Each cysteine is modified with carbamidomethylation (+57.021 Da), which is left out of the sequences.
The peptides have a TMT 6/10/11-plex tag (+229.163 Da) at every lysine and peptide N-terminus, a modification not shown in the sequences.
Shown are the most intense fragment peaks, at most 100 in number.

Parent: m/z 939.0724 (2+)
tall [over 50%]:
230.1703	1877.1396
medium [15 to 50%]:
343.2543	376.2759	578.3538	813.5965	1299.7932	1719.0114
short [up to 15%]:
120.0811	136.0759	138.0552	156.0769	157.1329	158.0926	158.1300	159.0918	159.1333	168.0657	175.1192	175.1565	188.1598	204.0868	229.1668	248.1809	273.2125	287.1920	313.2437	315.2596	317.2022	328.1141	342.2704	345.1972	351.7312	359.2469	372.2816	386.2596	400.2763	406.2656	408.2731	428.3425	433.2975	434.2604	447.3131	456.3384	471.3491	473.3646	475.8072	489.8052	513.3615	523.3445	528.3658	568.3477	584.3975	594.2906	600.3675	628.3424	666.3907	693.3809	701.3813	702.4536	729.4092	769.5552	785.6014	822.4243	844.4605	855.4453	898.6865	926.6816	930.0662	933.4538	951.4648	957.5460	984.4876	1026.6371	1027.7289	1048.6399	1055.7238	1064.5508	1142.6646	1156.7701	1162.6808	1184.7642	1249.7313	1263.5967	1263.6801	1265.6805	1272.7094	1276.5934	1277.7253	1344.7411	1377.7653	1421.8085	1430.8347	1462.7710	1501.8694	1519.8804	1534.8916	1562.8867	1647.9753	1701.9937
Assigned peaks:
230.1703  cleaved tag
315.2596  a_1
343.2543  b_1
359.2469  y_1-NH3
376.2759  y_1
428.3425  a_2
447.3131  y_2
456.3384  b_2
528.3658  b_5++
578.3538  y_3
693.3809  y_4
785.6014  a_3
813.5965  b_3
822.4243  y_5
898.6865  a_4
926.6816  b_4
930.0662  p-H2O++
933.4538  y_6-H2O
951.4648  y_6
1027.7289  a_5
1055.7238  b_5
1064.5508  y_7
1156.7701  a_6
1184.7642  b_6
1299.7932  b_7
1421.8085  y_8
1430.8347  b_8
1501.8694  b_9
1534.8916  y_9
1877.1396  p
Hits:
- LIKLEEDMAK - 0.50
- IIKLEEDMAK - 0.50
The I/L forms fit the peaks equally well.
Precursor neutral mass: 1876.130 Da

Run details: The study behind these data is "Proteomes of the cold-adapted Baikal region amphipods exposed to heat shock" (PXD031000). Recorded for this sample: organism: Eulimnogammarus verrucosus; material: whole body; mixed conditions: heat shock (24.6 °C, 24 h), control 6 °C before and after exposition, pooled reference. Digestion of the proteins employed trypsin. Data were collected on Q Exactive. Processing: isotope clusters collapsed and converted to charge 1; other peaks left as measured.